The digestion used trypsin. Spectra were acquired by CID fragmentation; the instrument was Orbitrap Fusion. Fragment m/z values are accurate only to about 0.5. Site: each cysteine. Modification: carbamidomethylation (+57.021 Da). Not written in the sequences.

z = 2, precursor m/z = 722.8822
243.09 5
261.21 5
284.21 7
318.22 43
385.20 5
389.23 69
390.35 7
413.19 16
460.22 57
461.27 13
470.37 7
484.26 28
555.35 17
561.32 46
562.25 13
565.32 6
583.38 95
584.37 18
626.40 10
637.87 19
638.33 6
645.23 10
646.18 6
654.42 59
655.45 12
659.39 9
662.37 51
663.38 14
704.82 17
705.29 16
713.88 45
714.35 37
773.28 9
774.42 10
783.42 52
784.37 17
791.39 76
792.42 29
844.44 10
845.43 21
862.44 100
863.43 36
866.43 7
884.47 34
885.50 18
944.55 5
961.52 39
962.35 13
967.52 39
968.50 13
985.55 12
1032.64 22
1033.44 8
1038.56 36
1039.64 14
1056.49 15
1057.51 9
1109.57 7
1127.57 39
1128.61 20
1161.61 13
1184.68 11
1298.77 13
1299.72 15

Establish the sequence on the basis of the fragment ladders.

The 2+ precursor ion, m/z 722.8822, has neutral mass 1443.750 Da.

The y ions, taken from the C-terminus, build up from water plus a proton (19.018):
y2 261.21: +242.19 = possibly E + L/I, or K/Q + N
y3 318.22: +57.01 = G
y4 389.23: +71.01 = A
y5 460.22: +70.99 = A
y6 561.32: +101.10 = T
y7 662.37: +101.05 = T
y8 791.39: +129.02 = E
y9 862.44: +71.05 = A
y10 961.52: +99.08 = V
y11 1032.64: +71.12 = A
y12 1161.61: +128.97 = E
What is left from the last y ion to MH+: 283.15 = possibly P + W

Reading from the N-terminal end, the b series starts at a proton (1.007):
b(n) 284.21: +283.20 = possibly P + W
b(n) 413.19: +128.98 = E
b(n) 484.26: +71.07 = A
b(n) 583.38: +99.12 = V
b(n) 654.42: +71.04 = A
b(n) 783.42: +129.00 = E
b(n) 884.47: +101.05 = T
b(n) 985.55: +101.08 = T
b(n) 1056.49: +70.94 = A
b(n) 1127.57: +71.08 = A
b(n) 1184.68: +57.11 = G
b(n) 1298.77: +114.09 = N
(MH+ - H2O) less the final b ion: 127.98 = K/Q

What the steps support is (283.20 Da)EAVAETTAAGN(K/Q); they leave the rest open.

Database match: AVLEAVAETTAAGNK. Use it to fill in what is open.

283.20 = AVL (calculated 283.190)
The peptide's calculated mass is 1443.757 Da.

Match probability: 99%
Peak annotations:
y9 862.44
b6 583.38
y8 791.39
y4 389.23
b7 654.42
y5 460.22
b8 783.42
y7 662.37
y6 561.32
prec-H2O 2+ 713.88
y3 318.22
b10-H2O 967.52
b12 1127.57
y10 961.52
b11-H2O 1038.56
y9 isotope 863.43
b9 884.47
y8 isotope 792.42
b5 484.26
y11 1032.64
y9-NH3 845.43
b12 isotope 1128.61
y13 2+ 637.87
b9 isotope 885.50
b6 isotope 584.37
b8 isotope 784.37
a6 555.35
b4 413.19
b11 1056.49
b11-H2O isotope 1039.64
y7 isotope 663.38
y12 1161.61
b14 1298.77
y5 isotope 461.27
y10 isotope 962.35
b10-H2O isotope 968.50
y6 isotope 562.25
b10 985.55
b7 isotope 655.45
b13 1184.68
y8-NH3 774.42
a7 626.40
y9-H2O 844.44
b11 isotope 1057.51
b12-H2O 1109.57
y4 isotope 390.35
b3 284.21
b9-H2O 866.43
b6-H2O 565.32
y10-NH3 944.55
y2-H2O 243.09
y2 261.21
a4 385.20